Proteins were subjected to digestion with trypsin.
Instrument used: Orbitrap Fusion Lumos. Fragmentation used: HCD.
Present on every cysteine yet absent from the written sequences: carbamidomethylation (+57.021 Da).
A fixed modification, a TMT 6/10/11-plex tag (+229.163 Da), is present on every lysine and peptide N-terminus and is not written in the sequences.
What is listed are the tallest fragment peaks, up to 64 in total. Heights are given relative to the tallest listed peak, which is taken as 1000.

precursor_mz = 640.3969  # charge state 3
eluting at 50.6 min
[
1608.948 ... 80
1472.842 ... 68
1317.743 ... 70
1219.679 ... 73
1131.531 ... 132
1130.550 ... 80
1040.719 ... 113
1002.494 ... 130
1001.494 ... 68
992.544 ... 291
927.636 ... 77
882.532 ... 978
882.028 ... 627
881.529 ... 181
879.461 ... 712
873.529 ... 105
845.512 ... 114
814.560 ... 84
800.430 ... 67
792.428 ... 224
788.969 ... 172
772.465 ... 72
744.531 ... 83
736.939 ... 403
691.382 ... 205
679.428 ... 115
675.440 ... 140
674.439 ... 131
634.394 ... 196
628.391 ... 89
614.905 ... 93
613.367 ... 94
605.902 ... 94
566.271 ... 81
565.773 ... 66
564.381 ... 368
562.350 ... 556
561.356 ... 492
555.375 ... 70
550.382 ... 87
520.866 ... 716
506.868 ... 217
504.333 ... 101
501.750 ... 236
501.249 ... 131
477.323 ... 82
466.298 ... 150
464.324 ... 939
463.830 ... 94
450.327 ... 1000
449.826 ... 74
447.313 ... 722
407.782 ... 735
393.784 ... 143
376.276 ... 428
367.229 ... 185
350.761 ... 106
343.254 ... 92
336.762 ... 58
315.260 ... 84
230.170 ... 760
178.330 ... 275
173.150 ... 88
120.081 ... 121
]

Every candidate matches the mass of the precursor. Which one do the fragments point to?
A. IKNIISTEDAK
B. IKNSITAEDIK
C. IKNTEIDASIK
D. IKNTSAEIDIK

(A)
Count of matched b and y ions: 21 for A, 8 for B, 8 for C and 8 for D.

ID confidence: 0.99
Labelled peaks: 376.276 is y1; 447.313 is y2; 691.382 is y4; 792.428 is y5; 879.461 is y6; 992.544 is y7; 1219.679 is y9; 788.969 is y10++; 343.254 is b1; 350.761 is b2++; 814.560 is b3; 407.782 is b3++; 927.636 is b4; 464.324 is b4++; 1040.719 is b5; 520.866 is b5++; 564.381 is b6++; 614.905 is b7++; 679.428 is b8++; 736.939 is b9++; 772.465 is b10++; 555.375 is b6-H2O++; 605.902 is b7-H2O++; 315.260 is a1; 634.394 is parent-H2O+++; 230.170 is intact tag